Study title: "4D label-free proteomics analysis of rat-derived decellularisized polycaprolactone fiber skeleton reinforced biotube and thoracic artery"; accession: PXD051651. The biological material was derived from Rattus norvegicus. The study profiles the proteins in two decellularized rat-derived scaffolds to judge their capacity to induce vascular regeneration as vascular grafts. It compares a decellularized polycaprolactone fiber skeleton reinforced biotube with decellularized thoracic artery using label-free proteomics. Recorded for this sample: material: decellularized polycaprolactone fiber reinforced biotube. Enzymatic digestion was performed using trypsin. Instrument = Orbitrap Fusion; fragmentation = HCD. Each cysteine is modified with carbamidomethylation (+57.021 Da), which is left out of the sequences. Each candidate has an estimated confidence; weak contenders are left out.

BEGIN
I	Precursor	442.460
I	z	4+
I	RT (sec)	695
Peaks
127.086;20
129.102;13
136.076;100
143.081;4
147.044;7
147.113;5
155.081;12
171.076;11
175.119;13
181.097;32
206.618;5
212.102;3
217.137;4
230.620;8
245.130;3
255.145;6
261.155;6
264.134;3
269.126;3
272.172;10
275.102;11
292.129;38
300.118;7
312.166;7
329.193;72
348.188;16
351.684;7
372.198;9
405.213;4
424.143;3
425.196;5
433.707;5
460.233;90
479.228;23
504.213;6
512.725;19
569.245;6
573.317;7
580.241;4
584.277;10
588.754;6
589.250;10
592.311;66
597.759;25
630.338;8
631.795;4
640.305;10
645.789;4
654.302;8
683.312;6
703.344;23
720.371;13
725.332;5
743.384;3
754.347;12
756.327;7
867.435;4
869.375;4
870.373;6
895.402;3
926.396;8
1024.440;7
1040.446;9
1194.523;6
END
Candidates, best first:
1. GPNGDAGRP[Oxidation]GEP[Oxidation]GLMGPR [0.70]
2. another sequence or form [0.30]
Assigned peaks:
460.23: y(4)
329.19: y(3)
597.76: b(13)++
127.09: a(2)
512.73: b(11)++
175.12: y(1)
155.08: b(2)
171.08: int(P[Oxidation]G)
589.25: b(13)-NH3++
272.17: y(2)
372.20: y(7)++
630.34: y(6)
230.62: y(4)++
654.30: b(14)++
573.32: y(5)
1024.44: b(11)
312.17: y(3)-NH3
300.12: int(P[Oxidation]GE)
588.75: b(13)-H2O++
255.15: y(2)-NH3
504.21: b(11)-NH3++
569.25: b(12)++
725.33: b(8)
217.14: int(LM-CO)
143.08: int(P[Oxidation]G-CO)
645.79: b(14)-NH3++
212.10: int(PN)
743.38: y(7)
245.13: int(LM)
269.13: b(3)
424.14: b(5)-NH3
895.40: b(10)